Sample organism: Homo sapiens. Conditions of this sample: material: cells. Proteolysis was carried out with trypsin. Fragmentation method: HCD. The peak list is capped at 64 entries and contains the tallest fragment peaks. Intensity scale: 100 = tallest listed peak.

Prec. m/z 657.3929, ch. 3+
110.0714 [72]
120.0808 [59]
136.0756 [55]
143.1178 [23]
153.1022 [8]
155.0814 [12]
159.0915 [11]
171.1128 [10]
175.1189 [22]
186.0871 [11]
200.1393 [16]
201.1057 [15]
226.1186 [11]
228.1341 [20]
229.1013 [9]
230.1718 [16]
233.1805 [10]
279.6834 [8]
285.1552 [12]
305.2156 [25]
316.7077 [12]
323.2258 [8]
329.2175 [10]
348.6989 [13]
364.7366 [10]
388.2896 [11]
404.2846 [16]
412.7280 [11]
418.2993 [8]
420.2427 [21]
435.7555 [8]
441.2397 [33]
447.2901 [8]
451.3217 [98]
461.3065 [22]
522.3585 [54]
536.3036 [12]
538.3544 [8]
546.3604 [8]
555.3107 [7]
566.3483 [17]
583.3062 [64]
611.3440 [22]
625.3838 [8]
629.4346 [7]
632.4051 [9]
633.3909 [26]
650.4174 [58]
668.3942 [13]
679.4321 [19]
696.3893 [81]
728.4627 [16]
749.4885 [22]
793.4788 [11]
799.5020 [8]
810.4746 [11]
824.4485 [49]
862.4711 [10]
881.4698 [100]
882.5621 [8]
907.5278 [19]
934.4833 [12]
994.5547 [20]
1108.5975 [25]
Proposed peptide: [+304.2071]-N[+0.9840]YIQGINLVQAK[+304.2071]
Probability: 99%
Mass error: +3.8 ppm
Cleavages seen: 11 of 11
Observed mass: 1969.157 Da
Order not fixed by the main ion series: none
Peaks accounted for: y1 451.3217, y2 522.3585, y3 650.4174, y4 749.4885, b1 420.2427, b2 583.3062, b3 696.3893, b4 824.4485, b5 881.4698, b6 994.5547, b7 1108.5975, y3-H2O 632.4051, y3-NH3 633.3909, a2 555.3107, a3 668.3942, int GI-CO 143.1178, int GI 171.1128, int QG 186.0871, int IN-CO 200.1393, int IN 228.1341, int GIN 285.1552, immonium Y 136.0756, whole tag 305.2156